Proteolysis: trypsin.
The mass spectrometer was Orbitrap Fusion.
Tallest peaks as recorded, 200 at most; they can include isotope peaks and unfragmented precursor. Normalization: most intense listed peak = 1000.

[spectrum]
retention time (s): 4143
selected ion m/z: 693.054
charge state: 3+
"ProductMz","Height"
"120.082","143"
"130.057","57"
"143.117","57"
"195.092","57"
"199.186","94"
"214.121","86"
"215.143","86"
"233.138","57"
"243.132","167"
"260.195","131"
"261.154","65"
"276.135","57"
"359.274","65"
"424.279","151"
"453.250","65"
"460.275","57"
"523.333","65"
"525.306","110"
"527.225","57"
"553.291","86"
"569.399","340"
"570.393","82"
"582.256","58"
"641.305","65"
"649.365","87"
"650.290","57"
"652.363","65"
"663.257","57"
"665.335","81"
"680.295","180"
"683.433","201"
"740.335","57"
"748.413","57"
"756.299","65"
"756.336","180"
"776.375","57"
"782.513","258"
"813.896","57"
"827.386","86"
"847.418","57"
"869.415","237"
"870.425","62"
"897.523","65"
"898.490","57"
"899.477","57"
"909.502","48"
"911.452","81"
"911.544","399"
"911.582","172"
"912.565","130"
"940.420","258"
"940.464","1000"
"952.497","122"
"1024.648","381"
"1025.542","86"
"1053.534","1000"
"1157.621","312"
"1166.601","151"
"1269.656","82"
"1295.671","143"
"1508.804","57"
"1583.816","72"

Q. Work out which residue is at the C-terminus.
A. It is lysine (K).

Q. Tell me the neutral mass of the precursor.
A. (m/z − 1.00728) × 3 = 2076.140 Da.

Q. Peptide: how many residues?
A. 18 residues long.

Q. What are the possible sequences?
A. LFQDHDLALLEVNPLVIK
Posterior probability: 0.99

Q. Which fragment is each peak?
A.
  120.082 Imm-F
  214.121 int(VN)
  243.132 int(LE)
  260.195 y2
  276.135 int(FQ)
  569.399 y5
  641.305 b5
  683.433 y6
  756.336 b6
  782.513 y7
  869.415 b7
  870.425 b7 iso1
  909.502 b16(2+)
  911.544 y8
  940.464 b8
  1024.648 y9
  1025.542 a9
  1053.534 b9
  1166.601 b10
  1295.671 b11
  1508.804 b13

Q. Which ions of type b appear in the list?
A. b5, b6, b7, b8, b9, b10, b11, b13 and b16.

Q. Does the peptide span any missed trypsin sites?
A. No site was missed.

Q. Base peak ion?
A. m/z 940.464 is labelled b8, which refers to the first 8 residues (LFQDHDLA), charge 1+.

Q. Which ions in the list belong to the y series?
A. y2, y5, y6, y7, y8 and y9.